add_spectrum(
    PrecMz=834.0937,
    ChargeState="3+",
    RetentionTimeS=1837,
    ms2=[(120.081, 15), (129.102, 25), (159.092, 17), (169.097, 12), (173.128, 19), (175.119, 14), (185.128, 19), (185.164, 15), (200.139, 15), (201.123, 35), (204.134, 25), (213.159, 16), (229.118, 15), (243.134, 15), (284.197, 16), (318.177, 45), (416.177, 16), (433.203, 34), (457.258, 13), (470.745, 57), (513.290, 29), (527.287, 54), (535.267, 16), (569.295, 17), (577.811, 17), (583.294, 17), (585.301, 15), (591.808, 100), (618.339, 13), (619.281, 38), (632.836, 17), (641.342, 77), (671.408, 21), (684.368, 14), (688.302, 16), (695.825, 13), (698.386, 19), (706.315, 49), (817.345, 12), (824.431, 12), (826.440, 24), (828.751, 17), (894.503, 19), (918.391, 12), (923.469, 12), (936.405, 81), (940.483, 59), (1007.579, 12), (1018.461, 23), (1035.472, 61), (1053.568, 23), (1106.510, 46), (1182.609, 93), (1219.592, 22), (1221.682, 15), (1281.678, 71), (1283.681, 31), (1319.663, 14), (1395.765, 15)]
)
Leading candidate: IADRIEQNLEVLAVTESWDNGK
Certainty: 99%
Modifications: none; Elemental formula: C108H174N30O38; Calculated monoisotopic mass: 2499.2605 Da; Cleavages seen: 15 of 21; Measured neutral mass: 2499.259 Da; Order not fixed by the main ion series: I1-A2, D3-E6, T15-E16, G21-K22
Fragment ions: 591.808 is b10^2, 1182.609 is b10, 936.405 is y8, 641.342 is b11^2, 1281.678 is b11, 1035.472 is y9, 940.483 is b8, 470.745 is b8^2, 527.287 is b9^2, 706.315 is y6, 1106.510 is y10, 318.177 is y3, 619.281 is y5, 201.123 is internal VT, 433.203 is y4, 204.134 is y2, 129.102 is y1-H2O, 826.440 is b7, 1053.568 is b9, 1219.592 is y11, 173.128 is internal VT-CO, 698.386 is b6, 185.128 is b2, 159.092 is imm W, 583.294 is b10-NH3^2, 416.177 is y4-NH3, 284.197 is internal VLA, 213.159 is internal VL, 688.302 is y6-H2O, 243.134 is internal IE, 229.118 is internal EV, 185.164 is internal VL-CO, 918.391 is y8-H2O, 817.345 is y7-H2O

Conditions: Sample conditions: material: biological traces on historical clothing; extract: SDS-PAGE single band, trypsin digest. Digestion enzyme: trypsin. Instrument for these spectra: Orbitrap Astral.